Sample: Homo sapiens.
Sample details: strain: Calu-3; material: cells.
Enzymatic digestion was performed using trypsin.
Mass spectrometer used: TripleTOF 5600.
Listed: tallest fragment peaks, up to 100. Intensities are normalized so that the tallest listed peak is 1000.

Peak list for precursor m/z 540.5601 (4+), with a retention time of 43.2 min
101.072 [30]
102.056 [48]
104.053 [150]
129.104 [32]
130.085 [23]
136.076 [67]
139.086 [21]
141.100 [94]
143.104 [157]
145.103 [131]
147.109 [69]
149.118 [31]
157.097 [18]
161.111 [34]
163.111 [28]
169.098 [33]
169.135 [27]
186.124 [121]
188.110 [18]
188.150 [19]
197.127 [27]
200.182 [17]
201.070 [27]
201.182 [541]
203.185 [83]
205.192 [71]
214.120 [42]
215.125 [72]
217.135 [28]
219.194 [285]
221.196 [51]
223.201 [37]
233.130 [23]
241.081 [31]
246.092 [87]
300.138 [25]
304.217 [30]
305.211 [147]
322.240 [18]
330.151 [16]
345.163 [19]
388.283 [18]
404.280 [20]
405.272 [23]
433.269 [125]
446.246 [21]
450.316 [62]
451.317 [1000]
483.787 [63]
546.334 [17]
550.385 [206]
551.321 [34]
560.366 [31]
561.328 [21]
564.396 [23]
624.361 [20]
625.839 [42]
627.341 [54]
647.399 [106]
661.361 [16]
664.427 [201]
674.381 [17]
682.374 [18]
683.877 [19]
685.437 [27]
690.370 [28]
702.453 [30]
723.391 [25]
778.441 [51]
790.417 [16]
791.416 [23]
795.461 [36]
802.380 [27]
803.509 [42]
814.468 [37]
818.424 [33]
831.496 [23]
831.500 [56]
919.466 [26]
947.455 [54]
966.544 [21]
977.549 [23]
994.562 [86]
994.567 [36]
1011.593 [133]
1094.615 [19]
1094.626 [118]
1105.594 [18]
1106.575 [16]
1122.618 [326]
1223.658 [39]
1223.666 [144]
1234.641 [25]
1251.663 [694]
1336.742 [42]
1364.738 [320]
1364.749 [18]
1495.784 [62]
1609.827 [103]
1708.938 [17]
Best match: [iTRAQ8plex]-QLREYQELMNVK[iTRAQ8plex]
P(correct): 99%
Could also be: n/a
Calculated monoisotopic mass: 2158.2030 Da | Precursor mass error: +3.8 ppm | Backbone bonds with an ion: 10 of 11 | Organism: Homo sapiens | Neutral mass: 2158.211 Da
Assignments:
Imm-Q: 101.07
Imm-E: 102.06
Imm-M: 104.05
Imm-Y: 136.08
whole tag: 305.21
a1: 405.27
b1: 433.27
y1: 451.32
y2: 550.39
y3-NH3: 647.40
y3: 664.43
b3-NH3: 685.44
b3: 702.45
y4-NH3: 778.44
y4: 795.46
b4-NH3: 814.47
b4: 831.50
b5: 994.56
a6: 1094.63
b6-NH3: 1105.59
b6: 1122.62
a7: 1223.67
b7-NH3: 1234.64
b7: 1251.66
a8: 1336.74
b8: 1364.75
b9: 1495.78
b10: 1609.83
y11-H2O: 1708.94